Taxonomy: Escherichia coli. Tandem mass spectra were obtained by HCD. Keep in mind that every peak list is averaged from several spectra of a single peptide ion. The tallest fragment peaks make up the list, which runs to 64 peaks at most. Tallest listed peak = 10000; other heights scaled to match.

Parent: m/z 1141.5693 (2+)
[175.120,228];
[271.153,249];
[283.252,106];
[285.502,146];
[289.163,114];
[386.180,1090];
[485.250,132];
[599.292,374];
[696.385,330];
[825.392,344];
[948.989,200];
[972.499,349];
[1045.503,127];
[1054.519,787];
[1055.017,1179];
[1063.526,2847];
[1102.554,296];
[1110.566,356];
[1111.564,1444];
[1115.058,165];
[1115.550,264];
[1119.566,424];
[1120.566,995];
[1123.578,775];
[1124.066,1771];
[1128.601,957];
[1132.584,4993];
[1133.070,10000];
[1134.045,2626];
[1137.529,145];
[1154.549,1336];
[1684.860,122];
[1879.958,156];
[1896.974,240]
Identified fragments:
1133.070	precursor-NH3^2+
1063.526	y18^2+
1111.564	y9-NH3
1154.549	b10
1055.017	y18-NH3^2+
386.180	b3
1128.601	y9
1054.519	b18^2+
599.292	b5
972.499	y8
825.392	b7
696.385	y6
271.153	b2
1896.974	y16
175.120	y1
948.989	y16^2+
1879.958	y16-NH3
1137.529	b10-NH3
485.250	b4
289.163	y3
First choice: RNDVNPEITDRFEFFIGGR (confident, 99%)
Modifications: none; Molecular formula: C101H152N30O31; Intensity explained: 63%; Order not shown by the fragments: P6-E7, I8-D10, F12-E13, F14-I16